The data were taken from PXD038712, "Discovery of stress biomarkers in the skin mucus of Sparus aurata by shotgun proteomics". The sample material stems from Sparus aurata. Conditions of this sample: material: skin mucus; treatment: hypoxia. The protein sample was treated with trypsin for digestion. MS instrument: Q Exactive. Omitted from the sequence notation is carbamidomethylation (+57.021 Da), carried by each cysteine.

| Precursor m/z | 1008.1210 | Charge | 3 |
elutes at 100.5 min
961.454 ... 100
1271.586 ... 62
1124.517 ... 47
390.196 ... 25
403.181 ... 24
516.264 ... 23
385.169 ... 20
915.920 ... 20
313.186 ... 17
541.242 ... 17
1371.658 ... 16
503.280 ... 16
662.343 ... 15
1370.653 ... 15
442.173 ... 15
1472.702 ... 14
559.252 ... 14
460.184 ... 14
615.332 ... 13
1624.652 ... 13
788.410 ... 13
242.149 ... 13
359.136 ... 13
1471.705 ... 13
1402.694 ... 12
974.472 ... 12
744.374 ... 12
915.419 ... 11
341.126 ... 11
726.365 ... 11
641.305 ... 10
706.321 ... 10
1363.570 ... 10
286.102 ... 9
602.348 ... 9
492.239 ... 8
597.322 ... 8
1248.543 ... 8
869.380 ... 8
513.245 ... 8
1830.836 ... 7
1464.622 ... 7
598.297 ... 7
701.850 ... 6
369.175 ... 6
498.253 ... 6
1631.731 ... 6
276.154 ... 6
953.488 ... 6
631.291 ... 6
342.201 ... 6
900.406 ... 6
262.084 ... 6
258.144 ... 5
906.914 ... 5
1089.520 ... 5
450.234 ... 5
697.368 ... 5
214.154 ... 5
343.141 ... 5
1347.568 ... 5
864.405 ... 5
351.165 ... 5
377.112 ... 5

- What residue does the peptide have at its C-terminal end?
  That is lysine (K).

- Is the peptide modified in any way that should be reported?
  None.

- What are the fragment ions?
  276.154 [y2 +EK] | 390.196 [y3 +N] | 503.280 [y4 +I] | 602.348 [y5 +V] | 788.410 [y7 +GE] | 974.472 [y9 +GE] | 1248.543 [y11 +CN] | 1363.570 [y12 +D] | 1464.622 [y13 +T] | 1624.652 [y14 +C] | 242.149 [b2 +QL] | 313.186 [b3 +A] | 598.297 [b6 +PGM] | 697.368 [b7 +V] | 953.488 [b9 +QQ] | 258.144 [y2-H2O] | 450.234 [b5-NH3] | 214.154 [a2] | 342.201 [internal EVI] | 377.112 [internal CTD] | 513.245 [internal PGMVQ] | 641.305 [internal PGMVQQ]

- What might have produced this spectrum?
  QLAPGMVQQMQSVCTDCNGEGEVINEK
Confidence: high
Competing matches: none in contention

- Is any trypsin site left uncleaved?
  Zero missed sites.